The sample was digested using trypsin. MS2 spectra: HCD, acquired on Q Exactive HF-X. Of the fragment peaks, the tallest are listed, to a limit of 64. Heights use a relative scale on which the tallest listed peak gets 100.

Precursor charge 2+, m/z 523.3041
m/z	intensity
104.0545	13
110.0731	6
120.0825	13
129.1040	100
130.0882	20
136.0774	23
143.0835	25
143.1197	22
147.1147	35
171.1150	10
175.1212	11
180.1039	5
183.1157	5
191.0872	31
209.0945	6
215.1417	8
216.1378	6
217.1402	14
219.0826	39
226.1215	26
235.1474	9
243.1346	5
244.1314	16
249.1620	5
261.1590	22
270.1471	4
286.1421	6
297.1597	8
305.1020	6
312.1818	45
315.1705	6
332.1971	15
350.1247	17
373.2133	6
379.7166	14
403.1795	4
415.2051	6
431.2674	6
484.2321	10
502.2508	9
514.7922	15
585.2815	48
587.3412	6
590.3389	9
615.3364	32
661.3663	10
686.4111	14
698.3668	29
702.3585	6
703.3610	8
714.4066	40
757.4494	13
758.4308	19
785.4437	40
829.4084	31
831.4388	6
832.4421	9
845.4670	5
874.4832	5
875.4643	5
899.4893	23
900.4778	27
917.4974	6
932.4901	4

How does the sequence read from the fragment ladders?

Precursor record: m/z 523.3041 | charge 2+ | neutral mass 1044.594 Da.

Series: y; read from: C-terminus; start: water plus a proton (19.018):
y1 147.1147: +128.0969 = K
y2 261.1590: +114.0443 = N
y3 332.1971: +71.0381 = A
y4 431.2674: +99.0703 = V
MH+ minus the last y ion: 614.33 = a gap, not read here

b ions, from the N-terminus, starting at a proton (1.007):
b? 403.1795: +402.1722 = a gap, not read here
b? 502.2508: +99.0713 = V
b? 615.3364: +113.0856 = L/I
b? 714.4066: +99.0702 = V
b? 785.4437: +71.0371 = A
b? 899.4893: +114.0456 = N
The last b ion falls 128.10 short of MH+ minus water, which corresponds to K

These singly charged ions give only part of the sequence: <gap 402.1722>VLVANK. L is written for L/I.

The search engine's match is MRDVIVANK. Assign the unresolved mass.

- MRD: calculated 402.169, observed 402.1722
Its calculated mass is 1044.575 Da, and the precursor gives 1044.594.

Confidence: 0.99
Interpreted peaks:
129.1040 y1-H2O
714.4066 b6
785.4437 b7
147.1147 y1
615.3364 b5
899.4893 b8
261.1590 y2
130.0882 y1-NH3
244.1314 y2-NH3
332.1971 y3
514.7922 precursor-NH3++
686.4111 a6
104.0545 imm. M
757.4494 a7
502.2508 b4
216.1378 y4++
587.3412 a5
431.2674 y4
315.1705 y3-NH3
403.1795 b3
Probably mixed in: SMMITGDHR [z=2] - y1 175.1212, b2 219.0826, y2 312.1818, b3 350.1247, y4 484.2321, y5 585.2815, y6 698.3668, y7 829.4084